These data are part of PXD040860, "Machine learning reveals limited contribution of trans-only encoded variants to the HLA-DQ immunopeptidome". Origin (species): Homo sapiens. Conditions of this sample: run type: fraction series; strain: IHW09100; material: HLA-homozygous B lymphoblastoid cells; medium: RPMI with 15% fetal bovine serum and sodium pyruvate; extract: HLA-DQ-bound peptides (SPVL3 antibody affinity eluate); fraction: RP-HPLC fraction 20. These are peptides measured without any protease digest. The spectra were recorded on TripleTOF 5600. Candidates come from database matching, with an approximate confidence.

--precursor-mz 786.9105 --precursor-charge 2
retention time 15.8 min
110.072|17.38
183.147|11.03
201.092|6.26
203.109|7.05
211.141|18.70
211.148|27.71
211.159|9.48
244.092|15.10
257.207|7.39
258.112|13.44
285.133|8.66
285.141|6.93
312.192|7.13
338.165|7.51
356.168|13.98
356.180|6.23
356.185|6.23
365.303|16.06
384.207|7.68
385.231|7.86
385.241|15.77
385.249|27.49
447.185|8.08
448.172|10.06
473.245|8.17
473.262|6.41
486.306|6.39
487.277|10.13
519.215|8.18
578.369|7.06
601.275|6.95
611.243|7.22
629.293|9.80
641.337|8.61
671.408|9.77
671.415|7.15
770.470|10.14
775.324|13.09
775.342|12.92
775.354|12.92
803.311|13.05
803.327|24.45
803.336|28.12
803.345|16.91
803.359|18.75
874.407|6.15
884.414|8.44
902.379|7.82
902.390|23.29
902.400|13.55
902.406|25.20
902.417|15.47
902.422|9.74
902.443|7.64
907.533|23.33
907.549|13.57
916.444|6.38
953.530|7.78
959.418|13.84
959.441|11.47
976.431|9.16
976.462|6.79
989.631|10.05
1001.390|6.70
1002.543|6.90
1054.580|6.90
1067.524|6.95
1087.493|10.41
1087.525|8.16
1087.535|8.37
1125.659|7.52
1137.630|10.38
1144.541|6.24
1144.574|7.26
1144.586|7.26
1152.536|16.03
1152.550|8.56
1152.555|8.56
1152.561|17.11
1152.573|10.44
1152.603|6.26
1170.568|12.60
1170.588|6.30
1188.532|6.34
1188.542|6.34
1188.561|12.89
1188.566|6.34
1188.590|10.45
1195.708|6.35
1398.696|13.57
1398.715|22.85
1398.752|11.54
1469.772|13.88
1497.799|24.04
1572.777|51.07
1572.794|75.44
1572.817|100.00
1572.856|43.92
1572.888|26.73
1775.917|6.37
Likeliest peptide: SSSGEAFHVGKTPIVG (0.99)
PTMs: none; Formula: C69H109N19O23; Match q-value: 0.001; Precursor neutral mass: 1571.806 Da
Interpreted peaks: {"1572.794": "parent", "803.336": "b8", "1497.799": "b15", "907.533": "y9", "110.072": "immonium H", "385.241": "y4", "244.092": "b3-H2O", "1469.772": "a15", "959.418": "b10", "1398.696": "b14", "902.400": "b9", "775.342": "a8", "1170.568": "b12-H2O", "1398.752": "y14", "770.470": "y8", "448.172": "b5", "671.408": "y7", "884.414": "b9-H2O", "519.215": "b6", "1087.525": "b11", "1125.659": "y11", "1054.580": "y10", "486.306": "y5", "1188.566": "b12", "874.407": "a9"}